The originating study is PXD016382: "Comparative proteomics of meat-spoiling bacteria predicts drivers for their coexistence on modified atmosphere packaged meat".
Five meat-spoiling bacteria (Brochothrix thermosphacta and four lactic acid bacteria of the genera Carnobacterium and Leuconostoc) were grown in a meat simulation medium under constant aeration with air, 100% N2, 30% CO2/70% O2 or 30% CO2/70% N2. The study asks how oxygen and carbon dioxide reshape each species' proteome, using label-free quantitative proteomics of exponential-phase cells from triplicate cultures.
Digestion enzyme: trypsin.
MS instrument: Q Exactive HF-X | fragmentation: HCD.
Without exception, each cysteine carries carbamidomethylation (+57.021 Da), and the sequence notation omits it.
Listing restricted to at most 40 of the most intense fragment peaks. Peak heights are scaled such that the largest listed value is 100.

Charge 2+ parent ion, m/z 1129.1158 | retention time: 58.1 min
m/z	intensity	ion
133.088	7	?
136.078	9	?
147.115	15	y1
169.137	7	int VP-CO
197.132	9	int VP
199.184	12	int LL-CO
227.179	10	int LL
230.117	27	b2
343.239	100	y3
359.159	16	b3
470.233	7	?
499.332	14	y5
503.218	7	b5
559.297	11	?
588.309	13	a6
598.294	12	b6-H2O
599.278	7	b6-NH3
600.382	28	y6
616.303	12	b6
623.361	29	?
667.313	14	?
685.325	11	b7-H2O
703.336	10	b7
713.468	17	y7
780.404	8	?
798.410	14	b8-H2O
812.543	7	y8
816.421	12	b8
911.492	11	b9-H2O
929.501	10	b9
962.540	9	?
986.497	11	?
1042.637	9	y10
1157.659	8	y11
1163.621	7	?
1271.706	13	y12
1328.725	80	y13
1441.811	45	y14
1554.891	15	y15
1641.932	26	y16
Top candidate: TQESGLSLLGNDTEVITGVPVK [high, 99%]
Mods: none; Explained intensity: 84%; Bonds covered: 16 of 21; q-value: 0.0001; Protein match: CdaA regulatory protein CdaR (CNY62_03630, A0A1D2L2N7); Location: 35-56; Protein's organism: Brochothrix thermosphacta; Precursor neutral mass: 2256.217 Da; Stretches of unproven order: T1-Q2, S4-G5, T13-E14, G18-V19, P20-V21